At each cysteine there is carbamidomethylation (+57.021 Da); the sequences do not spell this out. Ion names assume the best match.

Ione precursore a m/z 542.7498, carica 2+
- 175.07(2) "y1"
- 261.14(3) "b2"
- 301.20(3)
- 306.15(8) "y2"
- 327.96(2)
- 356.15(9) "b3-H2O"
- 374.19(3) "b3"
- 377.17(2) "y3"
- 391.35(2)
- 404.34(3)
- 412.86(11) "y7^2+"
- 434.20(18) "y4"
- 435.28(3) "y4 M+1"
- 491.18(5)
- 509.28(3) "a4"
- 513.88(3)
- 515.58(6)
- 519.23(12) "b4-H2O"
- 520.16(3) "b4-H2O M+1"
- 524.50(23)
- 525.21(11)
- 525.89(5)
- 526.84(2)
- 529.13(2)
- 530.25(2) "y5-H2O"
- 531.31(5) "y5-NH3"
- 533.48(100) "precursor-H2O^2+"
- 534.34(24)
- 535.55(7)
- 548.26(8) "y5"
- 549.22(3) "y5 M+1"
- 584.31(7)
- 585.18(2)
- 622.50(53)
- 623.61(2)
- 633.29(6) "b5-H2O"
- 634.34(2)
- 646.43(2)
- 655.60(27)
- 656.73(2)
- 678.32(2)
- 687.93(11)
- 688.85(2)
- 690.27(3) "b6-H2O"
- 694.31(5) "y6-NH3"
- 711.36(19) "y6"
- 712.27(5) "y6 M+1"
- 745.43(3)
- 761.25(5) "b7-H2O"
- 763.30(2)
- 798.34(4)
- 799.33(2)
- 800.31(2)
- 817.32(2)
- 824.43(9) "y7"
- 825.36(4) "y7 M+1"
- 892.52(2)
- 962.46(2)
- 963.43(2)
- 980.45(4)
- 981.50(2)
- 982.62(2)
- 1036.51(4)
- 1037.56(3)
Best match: EMLYNGAMR
P(correct): 99%
Calculated monoisotopic mass: 1083.4841 Da; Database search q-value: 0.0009; Source protein: Inosine-5'-monophosphate dehydrogenase (CHLRE_14g614300v5, A8JAP7); Location: 474-482

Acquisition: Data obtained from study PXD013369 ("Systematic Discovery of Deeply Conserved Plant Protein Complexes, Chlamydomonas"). Species: Chlamydomonas reinhardtii. Experimental condition: run type: fraction series; strain: UTEX 2337 (cell wall-less); material: whole cells; extract: nuclear extract (CelLytic PN kit); method: size exclusion fractionation (BioSep-SEC-s4000), Orbitrap Fusion; fraction: 27. Digestion enzyme: trypsin. The fragment scans are low resolution (about ±0.5 m/z).